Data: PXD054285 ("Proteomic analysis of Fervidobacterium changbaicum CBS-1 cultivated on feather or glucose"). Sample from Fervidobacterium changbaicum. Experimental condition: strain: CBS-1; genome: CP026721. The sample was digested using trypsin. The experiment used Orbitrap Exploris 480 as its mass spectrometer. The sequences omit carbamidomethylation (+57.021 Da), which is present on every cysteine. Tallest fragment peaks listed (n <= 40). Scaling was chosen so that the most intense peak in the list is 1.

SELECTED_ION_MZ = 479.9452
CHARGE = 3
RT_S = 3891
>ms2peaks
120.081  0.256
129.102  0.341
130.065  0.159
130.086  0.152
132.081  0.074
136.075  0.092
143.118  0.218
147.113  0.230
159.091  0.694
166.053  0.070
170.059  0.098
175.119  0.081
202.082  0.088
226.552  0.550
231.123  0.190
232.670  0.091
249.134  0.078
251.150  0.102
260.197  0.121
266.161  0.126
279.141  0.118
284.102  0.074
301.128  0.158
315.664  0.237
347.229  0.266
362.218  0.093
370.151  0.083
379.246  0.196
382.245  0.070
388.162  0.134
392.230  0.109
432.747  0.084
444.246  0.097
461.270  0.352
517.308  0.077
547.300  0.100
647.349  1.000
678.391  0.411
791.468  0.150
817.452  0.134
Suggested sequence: KHLLEGIWNSLK - 0.99
Modifications: none
Elemental formula: C67H108N18O17
Calculated monoisotopic mass: 1436.8140 Da
Explained intensity: 68%
Bond coverage: 9 of 11
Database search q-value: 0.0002
Protein: Aldo/keto reductase (CBS1_02535, A0ABX5QQV1)
Position in protein: 96-107
Measured neutral mass: 1436.814 Da
Order not shown by the fragments: K1-H2, L4-E5
Fragment ions: y1-H2O (129.10), y1-NH3 (130.09), y1 (147.11), immonium W (159.09), internal NS (202.08), b2-NH3 (249.13), internal HL (251.15), y2 (260.20), b2 (266.16), internal WN (301.13), y5-NH3++ (315.66), y3 (347.23), b3-NH3 (362.22), internal WNS-H2O (370.15), b3 (379.25), internal WNS (388.16), y4-NH3 (444.25), y4 (461.27), y5 (647.35), b6 (678.39), b7 (791.47), y7 (817.45)